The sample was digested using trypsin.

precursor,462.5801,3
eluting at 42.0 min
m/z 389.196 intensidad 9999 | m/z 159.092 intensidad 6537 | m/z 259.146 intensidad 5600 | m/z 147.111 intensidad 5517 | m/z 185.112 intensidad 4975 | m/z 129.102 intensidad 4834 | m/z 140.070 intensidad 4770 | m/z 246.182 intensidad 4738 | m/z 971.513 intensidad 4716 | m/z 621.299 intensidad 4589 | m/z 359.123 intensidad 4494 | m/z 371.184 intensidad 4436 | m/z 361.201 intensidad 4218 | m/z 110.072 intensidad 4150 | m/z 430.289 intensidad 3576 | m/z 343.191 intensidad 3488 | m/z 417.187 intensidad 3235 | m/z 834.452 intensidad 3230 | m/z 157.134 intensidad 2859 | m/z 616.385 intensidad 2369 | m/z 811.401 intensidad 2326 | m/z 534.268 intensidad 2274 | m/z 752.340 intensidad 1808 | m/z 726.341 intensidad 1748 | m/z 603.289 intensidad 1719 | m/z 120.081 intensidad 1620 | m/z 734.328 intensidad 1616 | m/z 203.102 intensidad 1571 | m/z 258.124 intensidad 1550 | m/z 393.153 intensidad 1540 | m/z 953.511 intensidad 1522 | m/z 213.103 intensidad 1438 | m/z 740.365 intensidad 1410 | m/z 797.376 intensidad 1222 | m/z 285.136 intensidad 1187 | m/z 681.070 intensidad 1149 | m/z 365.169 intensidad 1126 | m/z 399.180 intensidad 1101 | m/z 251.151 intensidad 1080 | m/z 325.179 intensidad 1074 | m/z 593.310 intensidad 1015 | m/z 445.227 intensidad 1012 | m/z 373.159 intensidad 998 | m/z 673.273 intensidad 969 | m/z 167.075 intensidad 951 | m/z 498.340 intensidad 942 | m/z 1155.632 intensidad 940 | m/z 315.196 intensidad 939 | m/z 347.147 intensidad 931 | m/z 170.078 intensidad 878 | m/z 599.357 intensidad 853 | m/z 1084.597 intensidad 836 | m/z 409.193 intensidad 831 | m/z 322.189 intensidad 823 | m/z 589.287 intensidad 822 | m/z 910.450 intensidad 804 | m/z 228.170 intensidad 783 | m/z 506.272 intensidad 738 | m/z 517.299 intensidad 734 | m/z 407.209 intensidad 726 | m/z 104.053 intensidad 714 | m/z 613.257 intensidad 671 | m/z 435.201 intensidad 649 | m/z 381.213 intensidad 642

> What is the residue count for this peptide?
The peptide has 12 residues.

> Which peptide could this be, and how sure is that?
- ETALHSMWAIVK, 99%

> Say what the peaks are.
immonium M at 104.05, immonium H at 110.07, y1-H2O at 129.10, y1 at 147.11, immonium W at 159.09, a2 at 203.10, y2-H2O at 228.17, y2 at 246.18, int. ALH at 322.19, b5-H2O at 534.27, y5-NH3 at 599.36, y5 at 616.39, b6-H2O at 621.30, b7-H2O at 752.34, y7 at 834.45, y8-H2O at 953.51, y8 at 971.51, y9 at 1084.60, y10 at 1155.63

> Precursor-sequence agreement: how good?
The deviation from the calculated m/z of 462.5797 is +0.8 ppm.

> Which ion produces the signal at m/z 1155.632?
For m/z 1155.632, the assignment is y10: the last 10 residues (ALHSMWAIVK), charge 1+.